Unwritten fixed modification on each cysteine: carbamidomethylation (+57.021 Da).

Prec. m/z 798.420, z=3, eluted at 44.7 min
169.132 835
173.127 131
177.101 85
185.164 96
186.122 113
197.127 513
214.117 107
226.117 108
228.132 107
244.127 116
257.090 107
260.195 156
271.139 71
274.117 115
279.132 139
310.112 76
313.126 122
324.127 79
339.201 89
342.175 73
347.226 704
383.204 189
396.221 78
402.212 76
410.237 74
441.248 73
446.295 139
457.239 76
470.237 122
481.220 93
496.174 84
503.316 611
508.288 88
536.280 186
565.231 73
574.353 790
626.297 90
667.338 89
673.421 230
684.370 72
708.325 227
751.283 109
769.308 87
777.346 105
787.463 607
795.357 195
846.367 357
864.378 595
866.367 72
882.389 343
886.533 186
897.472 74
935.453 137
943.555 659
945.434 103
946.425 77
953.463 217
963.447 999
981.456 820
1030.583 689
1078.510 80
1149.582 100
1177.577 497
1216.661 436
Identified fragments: 260.20 y2; 347.23 y3; 446.30 y4; 503.32 y5; 574.35 y6; 673.42 y7; 787.46 y8; 886.53 y9; 943.56 y10; 1030.58 y11; 1216.66 y12; 536.28 b5; 708.33 b7; 795.36 b8; 882.39 b9; 981.46 b10; 1078.51 b11; 1177.58 b12; 777.35 b8-H2O; 864.38 b9-H2O; 963.45 b10-H2O; 185.16 a2; 508.29 a5; 953.46 a10; 1149.58 a12; 169.13 int VP-CO; 186.12 int VN-CO; 197.13 int VP; 214.12 int VN; 226.12 int SGV-H2O; 228.13 int VAG; 244.13 int SGV; 271.14 int GVN; 274.12 int WS; 310.11 int HGD; 324.13 int GEH; 342.18 int NVAG; 383.20 int PVW; 470.24 int PVWS
Proposed peptide: VLGEHGDSSVPVWSGVNVAGVSLK [high]
Modifications: none; Formula: C106H169N29O34; Calculated monoisotopic mass: 2392.2387 Da; Bond coverage: 17 of 23; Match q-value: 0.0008; Neutral mass: 2392.238 Da; Residues the ladder does not order: V1-H5, G6-D7, L23-K24

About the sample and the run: Sample conditions: genotype: wild type. The proteins were cleaved with trypsin. The technique used to fragment the peptides was HCD.